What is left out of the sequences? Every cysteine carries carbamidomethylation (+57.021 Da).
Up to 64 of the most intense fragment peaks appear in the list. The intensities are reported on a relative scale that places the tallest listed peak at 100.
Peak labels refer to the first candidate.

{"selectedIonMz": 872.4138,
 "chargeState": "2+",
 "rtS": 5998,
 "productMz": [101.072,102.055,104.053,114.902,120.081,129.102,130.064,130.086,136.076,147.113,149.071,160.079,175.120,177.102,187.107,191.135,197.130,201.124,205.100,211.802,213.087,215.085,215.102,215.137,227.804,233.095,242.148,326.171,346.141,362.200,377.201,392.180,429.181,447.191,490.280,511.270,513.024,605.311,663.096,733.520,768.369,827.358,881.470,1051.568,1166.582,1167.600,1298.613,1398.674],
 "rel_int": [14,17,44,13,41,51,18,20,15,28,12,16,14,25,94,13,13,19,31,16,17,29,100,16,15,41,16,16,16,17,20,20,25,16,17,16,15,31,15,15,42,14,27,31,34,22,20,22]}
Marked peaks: imm. E 102.055, imm. M 104.053, y1-H2O 129.102, y1-NH3 130.086, imm. Y 136.076, y1 147.113, a2 187.107, internal-MT-CO 205.100, internal-MT-H2O 215.085, b2 215.102, internal-LT 215.137, internal-MT 233.095, b3 346.141, y3 377.201, internal-LYD 392.180, b4-H2O 429.181, b4 447.191, y4 490.280, y5 605.311, y6 768.369, y7 881.470, y9 1051.568, y10 1166.582, y12 1398.674
Match: DVMTMDGLLYDLTEK
Confidence in the match: 99%
PTMs: none | Chemical formula: C75H122N16O27S2 | Theoretical neutral mass: 1742.8107 Da | Precursor mass error: +1.4 ppm | Bond coverage: 11 of 14 | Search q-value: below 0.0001 | Protein match: Tyrosine-protein kinase STYK1 (STYK1, Q6J9G0) | Neutral mass: 1742.813 Da | Residues whose order the peaks leave open: D1-V2, G7-L8, T13-E14

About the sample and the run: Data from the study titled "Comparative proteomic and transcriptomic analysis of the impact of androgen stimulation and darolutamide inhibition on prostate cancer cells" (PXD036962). The biological material was derived from Homo sapiens. Conditions of this sample: strain: VCaP; material: prostate cancer cell line. Enzyme used for proteolysis: trypsin. Note that the data were acquired on Q Exactive Plus with HCD fragmentation.